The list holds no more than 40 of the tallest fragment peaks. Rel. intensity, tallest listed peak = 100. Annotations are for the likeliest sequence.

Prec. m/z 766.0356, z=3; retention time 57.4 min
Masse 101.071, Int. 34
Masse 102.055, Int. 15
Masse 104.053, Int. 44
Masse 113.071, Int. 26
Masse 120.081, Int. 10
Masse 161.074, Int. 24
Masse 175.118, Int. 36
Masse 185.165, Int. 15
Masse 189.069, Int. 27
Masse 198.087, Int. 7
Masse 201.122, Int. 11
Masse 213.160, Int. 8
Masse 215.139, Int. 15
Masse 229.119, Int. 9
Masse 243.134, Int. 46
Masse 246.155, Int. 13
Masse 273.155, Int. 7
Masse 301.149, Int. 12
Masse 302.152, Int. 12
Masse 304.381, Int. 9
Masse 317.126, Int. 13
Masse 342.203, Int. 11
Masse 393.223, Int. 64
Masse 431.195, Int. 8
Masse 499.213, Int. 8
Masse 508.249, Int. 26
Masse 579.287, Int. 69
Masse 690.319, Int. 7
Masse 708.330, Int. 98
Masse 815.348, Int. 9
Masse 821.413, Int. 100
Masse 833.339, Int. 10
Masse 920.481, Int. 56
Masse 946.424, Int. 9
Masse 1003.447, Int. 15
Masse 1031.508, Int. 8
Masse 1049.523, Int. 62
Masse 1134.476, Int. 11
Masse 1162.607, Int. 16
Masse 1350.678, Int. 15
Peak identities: 175.12 y1 +R; 246.16 y2 +A; 393.22 y3 +F; 508.25 y4 +D; 579.29 y5 +A; 708.33 y6 +E; 821.41 y7 +I; 920.48 y8 +V; 1049.52 y9 +E; 1162.61 y10 +I; 1350.68 y12 +GM; 189.07 b2 +GM; 317.13 b3 +Q; 833.34 b9; 946.42 b10 +I; 1003.45 b11 +G; 690.32 y6-18; 1031.51 y9-18; 161.07 a2; 185.17 int. VI-28; 201.12 int. EV-28; 213.16 int. VI; 215.14 int. IE-28; 229.12 int. EV; 243.13 int. IE; 301.15 int. SGGV; 302.15 int. IGM; 342.20 int. IEV; 431.20 int. GMIE; 101.07 immonium Q; 102.06 immonium E; 104.05 immonium M; 120.08 immonium F
Peptide: GMQSESGGVIGMIEVIEADFAR, 99%
Modifications: none; Theoretical neutral mass: 2295.0875 Da; Precursor error: -1.1 ppm; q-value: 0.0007; Protein: Tubulin-specific chaperone A (PCOR1329_LOCUS4157, A0ABN9PLZ8); Observed mass: 2295.085 Da; Order taken from the database: G1-M2, S4-V9

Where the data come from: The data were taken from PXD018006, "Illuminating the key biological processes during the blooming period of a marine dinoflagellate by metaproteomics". Sample: Prorocentrum donghaiense. Peptides were produced with trypsin as the protease. Data were collected with HCD fragmentation on Q Exactive HF.